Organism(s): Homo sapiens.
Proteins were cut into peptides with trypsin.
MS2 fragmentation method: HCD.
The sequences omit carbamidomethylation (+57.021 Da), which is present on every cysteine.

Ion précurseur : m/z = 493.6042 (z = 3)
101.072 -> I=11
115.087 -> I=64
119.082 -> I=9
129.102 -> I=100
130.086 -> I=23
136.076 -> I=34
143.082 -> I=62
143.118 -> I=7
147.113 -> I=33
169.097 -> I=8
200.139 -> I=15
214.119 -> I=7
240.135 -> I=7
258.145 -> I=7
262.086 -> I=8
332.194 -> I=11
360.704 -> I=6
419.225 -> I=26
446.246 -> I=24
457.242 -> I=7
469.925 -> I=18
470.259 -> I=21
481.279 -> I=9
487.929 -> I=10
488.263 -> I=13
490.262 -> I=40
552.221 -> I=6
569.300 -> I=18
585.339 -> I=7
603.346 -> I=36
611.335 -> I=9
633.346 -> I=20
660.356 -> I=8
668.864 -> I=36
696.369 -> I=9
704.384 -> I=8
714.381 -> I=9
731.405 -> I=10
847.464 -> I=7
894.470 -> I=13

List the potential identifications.
AAAKDKYQLASGQK
Certainty: near certain, 99%

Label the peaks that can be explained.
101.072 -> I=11 Imm-Q
115.087 -> I=64 a2
119.082 -> I=9 ?
129.102 -> I=100 y1-H2O
130.086 -> I=23 y1-NH3
136.076 -> I=34 Imm-Y
143.082 -> I=62 b2
143.118 -> I=7 ?
147.113 -> I=33 y1
169.097 -> I=8 ?
200.139 -> I=15 int AK
214.119 -> I=7 b3
240.135 -> I=7 ?
258.145 -> I=7 y2-NH3
262.086 -> I=8 ?
332.194 -> I=11 y3
360.704 -> I=6 ?
419.225 -> I=26 y4
446.246 -> I=24 y12+++
457.242 -> I=7 b5
469.925 -> I=18 y13+++
470.259 -> I=21 y13+++ isotope
481.279 -> I=9 ?
487.929 -> I=10 p-NH3+++
488.263 -> I=13 p-NH3+++ isotope
490.262 -> I=40 y5
552.221 -> I=6 ?
569.300 -> I=18 y10++
585.339 -> I=7 b6
603.346 -> I=36 y6
611.335 -> I=9 ?
633.346 -> I=20 y11++
660.356 -> I=8 y12-NH3++
668.864 -> I=36 y12++
696.369 -> I=9 ?
704.384 -> I=8 y13++
714.381 -> I=9 y7-NH3
731.405 -> I=10 y7
847.464 -> I=7 ?
894.470 -> I=13 y8